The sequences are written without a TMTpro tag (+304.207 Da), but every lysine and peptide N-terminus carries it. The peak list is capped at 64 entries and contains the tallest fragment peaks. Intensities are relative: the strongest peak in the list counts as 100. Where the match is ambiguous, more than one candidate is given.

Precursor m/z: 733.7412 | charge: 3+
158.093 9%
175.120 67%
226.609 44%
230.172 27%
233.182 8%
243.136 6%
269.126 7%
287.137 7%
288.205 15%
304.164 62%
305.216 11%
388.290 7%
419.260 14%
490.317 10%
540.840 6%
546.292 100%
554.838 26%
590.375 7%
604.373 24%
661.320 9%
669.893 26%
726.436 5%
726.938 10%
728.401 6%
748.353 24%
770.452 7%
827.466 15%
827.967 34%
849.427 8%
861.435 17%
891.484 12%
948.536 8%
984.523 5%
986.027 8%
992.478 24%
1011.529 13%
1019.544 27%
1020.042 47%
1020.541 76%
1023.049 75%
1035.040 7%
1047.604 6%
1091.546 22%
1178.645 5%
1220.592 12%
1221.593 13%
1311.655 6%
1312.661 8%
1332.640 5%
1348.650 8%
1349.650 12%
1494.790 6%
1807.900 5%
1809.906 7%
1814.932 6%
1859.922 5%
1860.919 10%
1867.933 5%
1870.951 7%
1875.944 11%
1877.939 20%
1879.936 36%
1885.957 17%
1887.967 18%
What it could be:
1. NKQEVMISDLEER: 99%
Mods: only the fixed ones; Calculated monoisotopic mass: 2198.1862 Da; Intensity explained: 45%; Cleavages seen: 11 of 12; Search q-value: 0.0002; Organism: Mus musculus; Stretches of unproven order: L10-E11
Annotated peaks:
- y1, 175.120
- y2, 304.164
- y4, 546.292
- y5, 661.320
- y6, 748.353
- y7, 861.435
- y8, 992.478
- y9, 1091.546
- y10, 1220.592
- y11, 1348.650
- b1, 419.260
- b3++, 490.317
- b4++, 554.838
- b5++, 604.373
- b6++, 669.893
- b7++, 726.436
- b9++, 827.466
- b11++, 948.536
- y1-NH3, 158.093
- y2-NH3, 287.137
- int(LE), 243.136
- cleaved tag, 305.216
- y10 isotope, 1221.593
- y11 isotope, 1349.650

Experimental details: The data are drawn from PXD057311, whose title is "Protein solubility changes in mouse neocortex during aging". The sample under study is from Mus musculus. Digestion of the proteins employed trypsin. MS2 spectra: HCD, acquired on Orbitrap Exploris 480.